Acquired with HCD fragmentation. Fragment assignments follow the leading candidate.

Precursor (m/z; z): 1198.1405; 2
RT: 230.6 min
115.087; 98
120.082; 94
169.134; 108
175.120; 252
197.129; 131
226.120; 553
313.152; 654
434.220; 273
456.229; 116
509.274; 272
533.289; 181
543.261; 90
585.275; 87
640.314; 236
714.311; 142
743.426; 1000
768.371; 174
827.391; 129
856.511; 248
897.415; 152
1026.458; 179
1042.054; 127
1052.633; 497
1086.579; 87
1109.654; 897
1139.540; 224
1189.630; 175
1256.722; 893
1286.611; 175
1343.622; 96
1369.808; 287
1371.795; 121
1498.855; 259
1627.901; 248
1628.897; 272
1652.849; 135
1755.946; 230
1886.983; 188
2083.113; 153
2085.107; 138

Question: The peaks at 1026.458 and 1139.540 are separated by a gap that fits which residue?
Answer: Gap: 113.082 | Match: leucine or isoleucine (L/I) | Residue mass: 113.084

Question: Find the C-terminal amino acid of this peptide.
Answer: Arginine, i.e. R.

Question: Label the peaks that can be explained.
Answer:
- 120.082: imm. F
- 169.134: int. PV-CO
- 175.120: y1
- 197.129: int. PV
- 226.120: b2
- 313.152: b3
- 434.220: y3
- 456.229: int. PVMQ
- 509.274: b5
- 533.289: y4
- 585.275: int. PVMQE
- 640.314: b6
- 714.311: int. PVMQEE
- 743.426: y6
- 768.371: b7
- 856.511: y7
- 897.415: b8
- 1026.458: b9
- 1042.054: y18++
- 1052.633: y9
- 1109.654: y10
- 1139.540: b10
- 1189.630: precursor-NH3++
- 1256.722: y11
- 1286.611: b11
- 1343.622: b12
- 1369.808: y12
- 1498.855: y13
- 1627.901: y14
- 1628.897: y14 isotope
- 1652.849: b15
- 1755.946: y15
- 1886.983: y16
- 2083.113: y18

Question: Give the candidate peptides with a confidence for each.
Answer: PQSPVMQEEIFGPVLPIVC[Carbamidomethyl]VR
Reliability: very high

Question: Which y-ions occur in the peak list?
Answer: y1, y3, y4, y6, y7, y9, y10, y11, y12, y13, y14, y15, y16 and y18.

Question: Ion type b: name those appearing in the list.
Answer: b2, b3, b5, b6, b7, b8, b9, b10, b11, b12 and b15.